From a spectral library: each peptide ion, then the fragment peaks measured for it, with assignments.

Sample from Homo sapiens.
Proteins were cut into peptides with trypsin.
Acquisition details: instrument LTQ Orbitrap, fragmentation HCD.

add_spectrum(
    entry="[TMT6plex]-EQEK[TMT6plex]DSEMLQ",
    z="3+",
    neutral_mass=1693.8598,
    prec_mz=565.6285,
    peaks={110.071: 5, 147.077: (80, "y1"), 175.119: 8, 175.156: 4, 188.160: 5, 230.170: (56, "intact tag"), 248.181: 4, 260.161: (10, "y2"), 331.218: (4, "a1"), 359.213: (8, "b1"), 376.276: 18, 377.239: 7, 473.293: (4, "int K[TMT6plex]D"), 487.282: 7, 490.323: 4, 513.335: 9, 533.343: 4, 544.301: 4, 544.804: (50, "b5^2"), 574.322: 7, 579.314: (10, "b6-H2O^2"), 588.320: (27, "b6^2"), 616.315: (6, "b3"), 619.366: 9, 629.838: 5, 638.342: 7, 638.844: 82, 642.379: 4, 643.836: (9, "b7-H2O^2"), 652.342: 8, 652.841: (100, "b7^2"), 704.364: 18, 718.361: (14, "b8^2"), 755.466: 5, 931.473: 4, 973.578: (9, "b4"), 974.576: 14, 1119.554: 7, 1146.548: 5, 1147.545: 8}
)
Confidence in the match: 99%

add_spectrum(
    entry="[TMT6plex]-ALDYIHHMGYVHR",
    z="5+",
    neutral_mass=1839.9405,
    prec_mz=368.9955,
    peaks={110.071: (100, "H immonium"), 119.049: 7, 136.076: (96, "Y immonium"), 138.066: 4, 156.593: (4, "y2^2"), 158.093: (4, "y1-NH3"), 166.061: 11, 175.119: (32, "y1"), 193.109: 9, 202.109: 5, 230.171: (56, "intact tag"), 233.093: 5, 234.124: 4, 247.131: (4, "int HH-CO"), 249.160: 6, 251.103: 19, 251.151: (5, "int IH"), 252.145: 5, 258.099: 9, 269.107: (8, "int HM"), 273.213: (35, "a1"), 275.125: (14, "int HH"), 295.152: (8, "y2-NH3"), 301.208: (79, "b1"), 312.178: (17, "y2"), 354.125: 4, 376.276: 8, 386.296: (6, "a2"), 388.156: 4, 411.246: (11, "y3"), 414.292: (19, "b2"), 450.220: (8, "y7^2"), 518.749: (5, "y8^2"), 529.319: (15, "b3"), 574.314: (4, "y4"), 579.355: 5, 580.357: 5, 631.332: (23, "y5"), 762.372: (24, "y6"), 899.432: (14, "y7")}
)
Confidence in the match: 99%

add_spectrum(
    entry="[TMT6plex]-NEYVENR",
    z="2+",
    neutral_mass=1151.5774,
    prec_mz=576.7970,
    peaks={112.087: (20, "R-NH3 immonium"), 115.087: 9, 116.071: 10, 136.076: (40, "Y immonium"), 158.092: (23, "y1-NH3"), 175.119: (70, "y1"), 175.156: 8, 188.160: 12, 230.170: (66, "intact tag"), 238.082: 8, 244.093: (9, "int EN"), 255.109: 14, 272.135: (39, "y2-NH3"), 289.162: (78, "y2"), 316.218: (9, "a1"), 331.218: 11, 344.213: (25, "b1"), 366.141: 11, 376.276: 34, 418.205: (8, "y3"), 445.261: (23, "a2"), 448.297: 9, 473.256: (90, "b2"), 517.273: (9, "y4"), 545.337: 7, 568.283: (12, "prec-NH3^2"), 608.325: (21, "a3"), 636.319: (100, "b3"), 680.337: (26, "y5"), 707.393: (14, "a4"), 735.388: (43, "b4"), 809.379: (11, "y6"), 836.436: (7, "a5"), 864.431: (26, "b5"), 906.396: 7, 923.422: 13, 977.434: 11, 978.438: 18, 994.459: 25, 995.460: 57}
)
Confidence in the match: 99%